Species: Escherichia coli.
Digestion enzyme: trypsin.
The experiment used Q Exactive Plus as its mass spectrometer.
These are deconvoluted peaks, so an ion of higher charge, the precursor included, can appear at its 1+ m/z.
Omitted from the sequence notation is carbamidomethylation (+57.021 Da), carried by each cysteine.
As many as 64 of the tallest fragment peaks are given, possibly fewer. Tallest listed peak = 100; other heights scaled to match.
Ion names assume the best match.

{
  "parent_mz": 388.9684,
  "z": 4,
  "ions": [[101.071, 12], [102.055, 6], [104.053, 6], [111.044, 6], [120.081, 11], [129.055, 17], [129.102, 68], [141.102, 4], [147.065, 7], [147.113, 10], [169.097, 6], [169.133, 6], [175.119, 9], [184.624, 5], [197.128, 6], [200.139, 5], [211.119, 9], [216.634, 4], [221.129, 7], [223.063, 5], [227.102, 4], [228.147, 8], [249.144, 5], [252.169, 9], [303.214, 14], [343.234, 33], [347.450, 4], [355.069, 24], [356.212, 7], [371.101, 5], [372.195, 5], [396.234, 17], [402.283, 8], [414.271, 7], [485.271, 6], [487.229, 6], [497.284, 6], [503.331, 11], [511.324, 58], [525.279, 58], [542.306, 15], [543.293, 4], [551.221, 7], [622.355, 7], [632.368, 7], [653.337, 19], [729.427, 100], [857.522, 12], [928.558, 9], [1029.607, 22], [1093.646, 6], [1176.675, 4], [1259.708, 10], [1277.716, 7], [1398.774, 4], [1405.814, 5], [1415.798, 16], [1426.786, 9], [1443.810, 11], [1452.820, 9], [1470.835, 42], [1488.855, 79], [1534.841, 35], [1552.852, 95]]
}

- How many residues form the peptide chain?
  Residues: 13.

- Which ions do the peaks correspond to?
  y1 +R 175.119
y2 +K 303.214
y3 +V 402.283
y4 +T 503.331
y4(2+) 252.169
y5 +E 632.368
y6 +P 729.427
y7 +K 857.522
y8 +A 928.558
y9 +T 1029.607
y10 +F 1176.675
y11 +T 1277.716
y12 +K 1405.814
y6-18(2+) 356.212
y11-18 1259.708
parent 1552.852
E immonium 102.055
M immonium 104.053
F immonium 120.081

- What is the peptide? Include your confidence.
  {"M(+15.99)KTFTAKPETVKR": "99%"}

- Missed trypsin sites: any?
  n = 2; after K2 and K12.

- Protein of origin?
  Large ribosomal subunit protein uL13 (rplM, P0AA12), residues 1 to 13.

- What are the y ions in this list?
  y1, y2, y3, y4, y5, y6, y7, y8, y9, y10, y11 and y12.